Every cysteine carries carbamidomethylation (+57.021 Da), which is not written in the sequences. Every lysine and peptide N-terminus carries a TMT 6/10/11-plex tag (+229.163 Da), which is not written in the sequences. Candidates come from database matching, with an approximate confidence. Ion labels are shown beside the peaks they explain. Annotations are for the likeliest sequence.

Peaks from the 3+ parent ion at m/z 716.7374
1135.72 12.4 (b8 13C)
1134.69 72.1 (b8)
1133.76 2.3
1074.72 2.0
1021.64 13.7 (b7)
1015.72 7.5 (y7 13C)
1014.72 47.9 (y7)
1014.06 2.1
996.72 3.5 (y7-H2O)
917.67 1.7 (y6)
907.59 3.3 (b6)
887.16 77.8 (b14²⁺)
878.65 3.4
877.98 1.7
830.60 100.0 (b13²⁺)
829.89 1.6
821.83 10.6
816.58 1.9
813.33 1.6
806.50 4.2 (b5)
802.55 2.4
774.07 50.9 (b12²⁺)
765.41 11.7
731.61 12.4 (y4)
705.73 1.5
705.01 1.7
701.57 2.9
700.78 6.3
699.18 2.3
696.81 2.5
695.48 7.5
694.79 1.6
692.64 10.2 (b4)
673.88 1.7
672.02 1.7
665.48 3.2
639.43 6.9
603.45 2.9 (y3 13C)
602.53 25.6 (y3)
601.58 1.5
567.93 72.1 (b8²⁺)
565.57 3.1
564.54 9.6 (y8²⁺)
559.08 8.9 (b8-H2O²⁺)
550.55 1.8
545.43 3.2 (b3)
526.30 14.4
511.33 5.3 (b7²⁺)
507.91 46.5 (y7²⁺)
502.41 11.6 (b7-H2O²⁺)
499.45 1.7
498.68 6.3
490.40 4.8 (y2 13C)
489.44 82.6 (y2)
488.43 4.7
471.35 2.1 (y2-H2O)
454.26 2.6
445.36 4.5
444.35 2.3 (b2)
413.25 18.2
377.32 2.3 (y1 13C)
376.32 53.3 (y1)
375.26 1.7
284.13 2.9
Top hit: DVTFNTNLPDAEILK
Probability: 99%
Error: +1.1 ppm
Matched intensity: 84%
Bonds covered: 12 of 14
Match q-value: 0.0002
Order not shown by the fragments: D1-V2, D10-A11

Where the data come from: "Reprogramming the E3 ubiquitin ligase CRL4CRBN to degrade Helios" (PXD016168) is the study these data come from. The sample originates from Homo sapiens. Conditions of this sample: run type: fraction series; strain: Jurkat; material: cells; health: T-cell acute lymphoblastic leukemia cell line; time: 4 hours; tmt channels: vehicle (DMSO) x3, ALV1 1 µM, ALV2 1 µM; fraction: 18. The sample was digested using trypsin. The measurements used Orbitrap Fusion Lumos as the mass spectrometer and CID for fragmentation. MS2 resolution: low (0.5 m/z tolerance).